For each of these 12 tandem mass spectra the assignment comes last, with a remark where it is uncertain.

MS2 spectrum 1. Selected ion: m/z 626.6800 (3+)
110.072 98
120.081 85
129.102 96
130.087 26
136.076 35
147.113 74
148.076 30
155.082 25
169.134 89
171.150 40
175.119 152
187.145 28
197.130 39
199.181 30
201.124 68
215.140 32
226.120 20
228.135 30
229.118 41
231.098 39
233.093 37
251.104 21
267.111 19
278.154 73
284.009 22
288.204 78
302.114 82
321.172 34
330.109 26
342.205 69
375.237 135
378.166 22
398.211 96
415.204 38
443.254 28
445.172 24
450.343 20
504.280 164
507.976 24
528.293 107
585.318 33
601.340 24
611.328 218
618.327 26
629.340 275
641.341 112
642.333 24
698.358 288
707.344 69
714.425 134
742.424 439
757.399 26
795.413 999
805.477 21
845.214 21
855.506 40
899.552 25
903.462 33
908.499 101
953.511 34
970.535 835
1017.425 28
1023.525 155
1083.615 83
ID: RGNSLTLIDLPGHESLR - 99%
Annotated peaks: {"110.072": "Imm-H", "155.082": "internal PG", "175.119": "y1", "187.145": "internal LT-CO", "197.130": "internal LT-H2O", "201.124": "internal SL", "215.140": "internal LT", "229.118": "internal ID", "267.111": "internal HE", "288.204": "y2", "321.172": "y5^2+", "342.205": "internal LID", "375.237": "y3", "398.211": "y7^2+", "415.204": "b4", "443.254": "internal TLID", "504.280": "y4", "528.293": "b5", "601.340": "a6", "611.328": "b6-H2O", "629.340": "b6", "641.341": "y5", "698.358": "y6", "714.425": "a7", "742.424": "b7", "795.413": "y7", "855.506": "b8", "908.499": "y8", "953.511": "b9-NH3", "970.535": "b9", "1023.525": "y9", "1083.615": "b10"}

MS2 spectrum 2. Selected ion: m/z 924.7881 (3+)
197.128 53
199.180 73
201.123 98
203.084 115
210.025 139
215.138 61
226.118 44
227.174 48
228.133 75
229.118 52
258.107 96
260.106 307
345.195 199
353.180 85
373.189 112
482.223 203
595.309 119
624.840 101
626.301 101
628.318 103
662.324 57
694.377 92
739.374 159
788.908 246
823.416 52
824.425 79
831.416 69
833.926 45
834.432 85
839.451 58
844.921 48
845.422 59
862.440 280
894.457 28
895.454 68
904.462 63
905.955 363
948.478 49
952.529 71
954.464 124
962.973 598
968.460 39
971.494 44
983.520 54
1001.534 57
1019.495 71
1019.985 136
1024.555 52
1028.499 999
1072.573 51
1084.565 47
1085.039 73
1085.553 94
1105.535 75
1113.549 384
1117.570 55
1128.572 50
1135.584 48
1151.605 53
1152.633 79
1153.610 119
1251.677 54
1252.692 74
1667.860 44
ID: (ac)-SSKAMGIMNSFVNDIFERIAGEASR - 85%
Annotated peaks: {"201.123": "internal DI-CO", "203.084": "internal AM", "229.118": "internal DI", "258.107": "internal AGE", "260.106": "internal AMG", "373.189": "internal AMGI", "624.840": "y11^2+", "739.374": "y13^2+", "788.908": "y14^2+", "862.440": "y15^2+", "905.955": "y16^2+", "954.464": "y17-NH3^2+", "962.973": "y17^2+", "971.494": "y9-NH3", "1019.495": "y18-H2O^2+", "1019.985": "y18-NH3^2+", "1028.499": "y18^2+", "1085.039": "y19^2+", "1113.549": "y20^2+", "1117.570": "y10-H2O", "1135.584": "y10"}

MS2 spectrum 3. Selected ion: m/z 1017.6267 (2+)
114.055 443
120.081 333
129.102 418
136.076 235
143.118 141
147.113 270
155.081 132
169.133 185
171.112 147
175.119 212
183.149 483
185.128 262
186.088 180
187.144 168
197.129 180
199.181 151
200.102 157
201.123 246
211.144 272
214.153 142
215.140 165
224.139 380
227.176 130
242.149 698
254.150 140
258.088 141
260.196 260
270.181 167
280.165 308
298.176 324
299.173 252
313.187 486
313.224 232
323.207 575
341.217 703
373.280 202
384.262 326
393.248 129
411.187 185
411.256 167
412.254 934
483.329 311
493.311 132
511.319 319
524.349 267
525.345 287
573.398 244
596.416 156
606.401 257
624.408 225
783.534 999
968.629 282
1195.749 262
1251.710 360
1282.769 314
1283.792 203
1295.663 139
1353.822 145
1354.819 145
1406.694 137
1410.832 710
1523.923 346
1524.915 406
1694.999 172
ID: (ac)-AKVAVLGASGGIGQPLSLLLK - 99%
Annotated peaks: {"114.055": "b1", "129.102": "y1-H2O", "143.118": "internal VA-CO", "147.113": "y1", "171.112": "internal VA", "183.149": "internal PL-CO", "186.088": "internal GQ", "199.181": "internal LL-CO", "201.123": "internal LS", "211.144": "internal PL", "214.153": "a2", "224.139": "b2-H2O", "227.176": "internal LL", "242.149": "b2", "260.196": "y2", "270.181": "internal VAV", "280.165": "internal PLS-H2O", "298.176": "internal PLS", "299.173": "internal IGQ", "313.224": "a3", "323.207": "b3-H2O", "341.217": "b3", "373.280": "y3", "384.262": "a4", "412.254": "b4", "483.329": "a5", "493.311": "b5-H2O", "511.319": "b5", "573.398": "y5", "596.416": "a6", "606.401": "b6-H2O", "624.408": "b6", "783.534": "y7", "968.629": "y9", "1195.749": "y12", "1251.710": "b14", "1282.769": "y13", "1353.822": "y14", "1354.819": "y14 13C", "1410.832": "y15", "1523.923": "y16", "1524.915": "y16 13C"}

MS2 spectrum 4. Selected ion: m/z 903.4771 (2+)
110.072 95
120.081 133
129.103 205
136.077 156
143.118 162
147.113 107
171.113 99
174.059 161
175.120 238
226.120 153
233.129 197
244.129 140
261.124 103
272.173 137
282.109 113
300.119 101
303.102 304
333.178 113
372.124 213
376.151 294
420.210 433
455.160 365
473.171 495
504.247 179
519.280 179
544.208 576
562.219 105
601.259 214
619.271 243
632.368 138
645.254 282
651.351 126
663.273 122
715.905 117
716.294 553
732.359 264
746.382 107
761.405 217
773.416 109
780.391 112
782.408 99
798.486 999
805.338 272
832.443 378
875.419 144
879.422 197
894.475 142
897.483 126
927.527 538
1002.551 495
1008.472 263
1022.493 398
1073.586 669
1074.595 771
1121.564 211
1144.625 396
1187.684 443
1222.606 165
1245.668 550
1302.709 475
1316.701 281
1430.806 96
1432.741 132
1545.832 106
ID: PYDKDLFEPQTALLR - 99%
Annotated peaks: {"120.081": "Imm-F", "136.077": "Imm-Y", "175.120": "y1", "233.129": "a2", "261.124": "b2", "376.151": "b3", "504.247": "b4", "601.259": "b5-H2O", "619.271": "b5", "715.905": "y12^2+", "732.359": "b6", "773.416": "y13^2+", "798.486": "y7", "879.422": "b7", "894.475": "p-H2O^2+", "927.527": "y8", "1008.472": "b8", "1074.595": "y9", "1187.684": "y10", "1302.709": "y11", "1430.806": "y12", "1545.832": "y13"}

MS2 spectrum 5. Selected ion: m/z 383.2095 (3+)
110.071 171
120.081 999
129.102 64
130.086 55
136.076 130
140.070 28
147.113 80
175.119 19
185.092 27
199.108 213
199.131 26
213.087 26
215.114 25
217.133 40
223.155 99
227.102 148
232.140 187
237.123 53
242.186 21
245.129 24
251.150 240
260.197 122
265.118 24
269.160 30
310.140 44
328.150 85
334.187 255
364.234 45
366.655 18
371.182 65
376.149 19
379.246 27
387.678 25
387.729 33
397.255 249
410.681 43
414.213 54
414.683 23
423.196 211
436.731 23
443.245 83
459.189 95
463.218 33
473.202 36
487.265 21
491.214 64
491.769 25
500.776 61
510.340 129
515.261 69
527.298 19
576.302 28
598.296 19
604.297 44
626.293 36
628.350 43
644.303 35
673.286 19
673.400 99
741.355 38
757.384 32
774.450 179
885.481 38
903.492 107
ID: FPETYIHLK - 99%
Annotated peaks: {"110.071": "Imm-H", "120.081": "Imm-F", "129.102": "y1-H2O", "130.086": "y1-NH3", "136.076": "Imm-Y", "147.113": "y1", "199.108": "internal PE-CO", "199.131": "y3^2+", "217.133": "a2", "223.155": "internal IH-CO", "227.102": "internal PE", "237.123": "internal TY-CO", "242.186": "y2-H2O", "245.129": "b2", "251.150": "internal IH", "260.197": "y2", "265.118": "internal TY", "310.140": "internal PET-H2O", "328.150": "internal PET", "334.187": "y8^3+", "364.234": "internal IHL", "379.246": "y3-H2O", "387.729": "y6^2+", "397.255": "y3", "414.213": "internal YIH", "443.245": "y7-H2O^2+", "491.214": "internal PETY", "491.769": "y8-H2O^2+", "500.776": "y8^2+", "510.340": "y4", "515.261": "internal TYIH", "527.298": "internal YIHL", "604.297": "internal PETYI", "673.400": "y5", "741.355": "internal PETYIH", "774.450": "y6", "885.481": "y7-H2O", "903.492": "y7"}

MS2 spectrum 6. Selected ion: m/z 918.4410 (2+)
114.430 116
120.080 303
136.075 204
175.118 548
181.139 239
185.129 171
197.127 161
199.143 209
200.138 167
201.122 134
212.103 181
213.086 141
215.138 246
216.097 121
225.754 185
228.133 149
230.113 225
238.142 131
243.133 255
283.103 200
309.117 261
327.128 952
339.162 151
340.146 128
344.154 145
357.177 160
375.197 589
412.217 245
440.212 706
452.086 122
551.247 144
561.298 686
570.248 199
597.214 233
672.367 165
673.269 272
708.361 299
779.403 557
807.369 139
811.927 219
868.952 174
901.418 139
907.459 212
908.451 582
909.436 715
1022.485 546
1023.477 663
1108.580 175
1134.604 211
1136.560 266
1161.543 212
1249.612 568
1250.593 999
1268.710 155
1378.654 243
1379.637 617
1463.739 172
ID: QTNLENLDQ(deam)AFSVAER - 90%; alternatively QTNLEN(deam)LDQAFSVAER - 10%
Annotated peaks (top candidate): {"120.080": "Imm-F", "175.118": "y1", "200.138": "internal NL-CO", "212.103": "b2-H2O", "213.086": "b2-NH3", "215.138": "internal LE-CO", "216.097": "internal TN", "228.133": "internal NL", "230.113": "b2", "243.133": "internal LE", "327.128": "b3-NH3", "344.154": "b3", "357.177": "internal NLE", "375.197": "y3", "440.212": "b4-NH3", "561.298": "y5", "708.361": "y6", "779.403": "y7", "908.451": "y8", "909.436": "p-H2O^2+", "1023.477": "y9", "1136.560": "y10", "1250.593": "y11", "1379.637": "y12"}

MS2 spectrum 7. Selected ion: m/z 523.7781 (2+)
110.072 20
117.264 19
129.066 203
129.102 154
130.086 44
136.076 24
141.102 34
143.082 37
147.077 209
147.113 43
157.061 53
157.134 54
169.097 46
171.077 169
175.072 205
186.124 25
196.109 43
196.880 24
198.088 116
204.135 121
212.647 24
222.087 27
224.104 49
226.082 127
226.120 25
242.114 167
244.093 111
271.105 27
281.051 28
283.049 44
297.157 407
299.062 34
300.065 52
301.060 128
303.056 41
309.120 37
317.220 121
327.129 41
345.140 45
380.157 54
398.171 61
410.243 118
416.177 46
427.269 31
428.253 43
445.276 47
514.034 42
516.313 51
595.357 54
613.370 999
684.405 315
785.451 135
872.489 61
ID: SSSTAPAQLGK - 99%
Annotated peaks: {"129.102": "y1-H2O", "130.086": "y1-NH3", "141.102": "internal AP-CO", "147.077": "a2", "147.113": "y1", "157.061": "b2-H2O", "169.097": "internal AP", "175.072": "b2", "186.124": "y2-H2O", "204.135": "y2", "244.093": "b3-H2O", "297.157": "internal PAQ", "317.220": "y3", "345.140": "b4-H2O", "410.243": "internal PAQL", "416.177": "b5-H2O", "427.269": "y4-H2O", "428.253": "y4-NH3", "445.276": "y4", "516.313": "y5", "613.370": "y6", "684.405": "y7", "785.451": "y8", "872.489": "y9"}

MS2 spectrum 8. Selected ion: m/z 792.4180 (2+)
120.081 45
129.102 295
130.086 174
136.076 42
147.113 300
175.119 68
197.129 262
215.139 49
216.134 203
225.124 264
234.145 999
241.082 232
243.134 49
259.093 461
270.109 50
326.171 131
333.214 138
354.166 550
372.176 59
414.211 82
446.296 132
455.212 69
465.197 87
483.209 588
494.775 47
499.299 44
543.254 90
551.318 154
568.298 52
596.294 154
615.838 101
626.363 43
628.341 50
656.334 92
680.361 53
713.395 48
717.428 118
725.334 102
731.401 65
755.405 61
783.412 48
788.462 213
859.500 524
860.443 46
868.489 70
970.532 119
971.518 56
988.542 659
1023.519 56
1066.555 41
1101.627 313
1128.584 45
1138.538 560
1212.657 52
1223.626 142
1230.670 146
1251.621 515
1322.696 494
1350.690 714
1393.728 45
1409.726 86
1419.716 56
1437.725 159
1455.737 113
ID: (pyro)-QLEELEAARDLVSK - 99%
Annotated peaks: {"129.102": "y1-H2O", "130.086": "y1-NH3", "147.113": "y1", "197.129": "a2", "215.139": "internal LE-CO", "216.134": "y2-H2O", "225.124": "b2", "234.145": "y2", "241.082": "internal EE-H2O", "243.134": "internal LE", "259.093": "internal EE", "326.171": "a3", "333.214": "y3", "354.166": "b3", "372.176": "internal LEE", "414.211": "internal AARD", "446.296": "y4", "455.212": "a4", "465.197": "b4-H2O", "483.209": "b4", "494.775": "y9^2+", "551.318": "y10^2+", "568.298": "a5", "596.294": "b5", "615.838": "y11^2+", "680.361": "y12^2+", "717.428": "y6", "725.334": "b6", "783.412": "p-H2O^2+", "788.462": "y7", "859.500": "y8", "970.532": "y9-H2O", "971.518": "y9-NH3", "988.542": "y9", "1023.519": "b9", "1101.627": "y10", "1138.538": "b10", "1212.657": "y11-H2O", "1223.626": "a11", "1230.670": "y11", "1251.621": "b11", "1322.696": "a12", "1350.690": "b12", "1409.726": "a13", "1419.716": "b13-H2O", "1437.725": "b13"}

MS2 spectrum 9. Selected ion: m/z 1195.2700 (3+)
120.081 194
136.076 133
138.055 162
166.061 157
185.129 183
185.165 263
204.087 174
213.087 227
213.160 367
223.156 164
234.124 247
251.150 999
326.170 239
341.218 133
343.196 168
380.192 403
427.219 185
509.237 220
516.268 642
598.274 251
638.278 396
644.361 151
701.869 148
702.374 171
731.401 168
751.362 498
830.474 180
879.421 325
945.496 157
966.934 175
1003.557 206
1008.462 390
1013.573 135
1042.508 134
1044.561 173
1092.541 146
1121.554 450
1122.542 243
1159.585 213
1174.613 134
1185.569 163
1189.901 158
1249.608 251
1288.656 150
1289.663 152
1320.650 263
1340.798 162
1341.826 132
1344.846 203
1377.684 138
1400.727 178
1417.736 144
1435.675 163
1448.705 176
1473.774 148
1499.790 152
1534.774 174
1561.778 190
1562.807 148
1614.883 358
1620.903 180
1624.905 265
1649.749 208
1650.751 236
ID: LHEEEIQELQAQIQEQ(deam)HVQIDVDVSKPDLTA - 40%; alternatively LHEEEIQELQAQIQ(deam)EQHVQIDVDVSKPDLTA - 35%; alternatively LHEEEIQELQAQIQEQHVQIDVDVSKPDLTA at M+1 - 20%
Annotated peaks (top candidate): {"213.087": "internal PD", "223.156": "a2", "251.150": "b2", "326.170": "internal PDL", "341.218": "internal VQI", "380.192": "b3", "427.219": "internal PDLT", "509.237": "b4", "516.268": "y5", "638.278": "b5", "644.361": "y6", "731.401": "y7", "751.362": "b6", "830.474": "y8", "879.421": "b7", "945.496": "y9", "1008.462": "b8", "1044.561": "y10", "1092.541": "b18^2+", "1121.554": "b9", "1159.585": "y11", "1249.608": "b10", "1288.656": "y23^2+", "1320.650": "b11", "1377.684": "b23^2+", "1400.727": "y13", "1448.705": "b12", "1473.774": "y26^2+", "1499.790": "y14", "1534.774": "b26^2+", "1561.778": "b13"}

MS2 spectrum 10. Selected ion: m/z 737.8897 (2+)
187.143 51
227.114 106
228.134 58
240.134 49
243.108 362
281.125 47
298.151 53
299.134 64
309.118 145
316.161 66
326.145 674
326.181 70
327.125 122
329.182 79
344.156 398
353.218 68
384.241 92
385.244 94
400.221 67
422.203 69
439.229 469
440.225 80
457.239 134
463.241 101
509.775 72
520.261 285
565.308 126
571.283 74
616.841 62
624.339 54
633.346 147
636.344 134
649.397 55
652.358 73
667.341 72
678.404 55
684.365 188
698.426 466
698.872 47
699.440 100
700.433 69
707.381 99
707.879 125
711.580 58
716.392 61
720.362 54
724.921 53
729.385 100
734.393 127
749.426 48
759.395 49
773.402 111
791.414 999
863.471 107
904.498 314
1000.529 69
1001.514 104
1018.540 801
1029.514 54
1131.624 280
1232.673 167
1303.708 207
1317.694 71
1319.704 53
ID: (carb)-QATINIGTIGHVAH - 99%
Annotated peaks: {"227.114": "y2", "228.134": "internal IN", "243.108": "b2", "316.161": "a3", "326.145": "b3-H2O", "326.181": "y3", "329.182": "internal TIN", "344.156": "b3", "385.244": "internal IGTI", "400.221": "internal ATIN", "439.229": "b4-H2O", "457.239": "b4", "463.241": "y4", "509.775": "y10^2+", "520.261": "y5", "571.283": "b5", "616.841": "y12^2+", "633.346": "y6", "652.358": "y13^2+", "667.341": "b6-NH3", "684.365": "b6", "734.393": "y7", "773.402": "y8-H2O", "791.414": "y8", "904.498": "y9", "1000.529": "y10-H2O", "1001.514": "y10-NH3", "1018.540": "y10", "1131.624": "y11", "1232.673": "y12", "1303.708": "y13", "1319.704": "b13"}

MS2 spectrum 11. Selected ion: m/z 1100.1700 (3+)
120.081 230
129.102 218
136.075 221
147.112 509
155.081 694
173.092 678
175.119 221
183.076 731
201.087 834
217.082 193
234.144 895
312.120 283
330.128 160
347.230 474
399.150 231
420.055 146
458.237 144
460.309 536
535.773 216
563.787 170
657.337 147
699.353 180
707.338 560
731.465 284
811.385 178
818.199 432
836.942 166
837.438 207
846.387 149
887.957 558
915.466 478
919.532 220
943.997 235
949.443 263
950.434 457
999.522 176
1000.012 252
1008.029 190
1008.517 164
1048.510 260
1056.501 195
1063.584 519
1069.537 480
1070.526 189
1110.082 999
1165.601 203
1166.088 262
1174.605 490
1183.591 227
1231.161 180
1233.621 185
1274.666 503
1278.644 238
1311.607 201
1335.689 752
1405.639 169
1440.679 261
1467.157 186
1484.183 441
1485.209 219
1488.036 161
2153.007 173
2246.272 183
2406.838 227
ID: C(cam)ENC(cam)DC(cam)LQGFQLTHSLGGGTGSGMGTLLISK - 90%
Annotated peaks: {"120.081": "Imm-F", "129.102": "y1-H2O", "147.112": "y1", "234.144": "y2", "347.230": "y3", "460.309": "y4", "731.465": "y7", "836.942": "y18^2+", "837.438": "y18^2+ 13C", "919.532": "y9", "943.997": "y20^2+", "999.522": "y21-NH3^2+", "1008.029": "y21^2+", "1063.584": "y11", "1110.082": "y23^2+", "1165.601": "y24-NH3^2+", "1335.689": "y15"}

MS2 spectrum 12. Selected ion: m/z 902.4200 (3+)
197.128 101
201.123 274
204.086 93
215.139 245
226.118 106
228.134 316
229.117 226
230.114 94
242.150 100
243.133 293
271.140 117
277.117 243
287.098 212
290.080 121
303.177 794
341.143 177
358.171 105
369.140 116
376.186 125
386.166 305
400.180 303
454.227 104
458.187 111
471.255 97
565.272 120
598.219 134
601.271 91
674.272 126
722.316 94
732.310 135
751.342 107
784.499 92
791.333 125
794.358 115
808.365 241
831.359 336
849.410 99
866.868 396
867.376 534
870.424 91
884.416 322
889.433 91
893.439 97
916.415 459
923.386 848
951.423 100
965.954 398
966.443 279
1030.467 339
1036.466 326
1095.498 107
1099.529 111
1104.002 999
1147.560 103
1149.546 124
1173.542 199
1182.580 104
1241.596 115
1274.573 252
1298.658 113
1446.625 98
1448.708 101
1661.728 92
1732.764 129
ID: IDNGVFEVVATNGDTHLGGEDFDQR - 99%
Annotated peaks: {"201.123": "a2", "228.134": "internal LGG", "229.117": "b2", "271.140": "internal NGV", "277.117": "internal FE", "287.098": "internal DNG", "303.177": "y2", "376.186": "internal VFE", "386.166": "internal DNGV", "400.180": "b4", "565.272": "y4", "791.333": "y6-H2O", "831.359": "y15^2+", "866.868": "y16^2+", "867.376": "y16^2+ 13C", "916.415": "y17^2+", "923.386": "y8", "965.954": "y18^2+", "1030.467": "y19^2+", "1036.466": "y9", "1095.498": "y20-NH3^2+", "1104.002": "y20^2+", "1173.542": "y10", "1241.596": "b12-H2O", "1274.573": "y11", "1446.625": "y13", "1661.728": "y15", "1732.764": "y16"}

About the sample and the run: Taxonomy: Homo sapiens. Peptides were fragmented with HCD.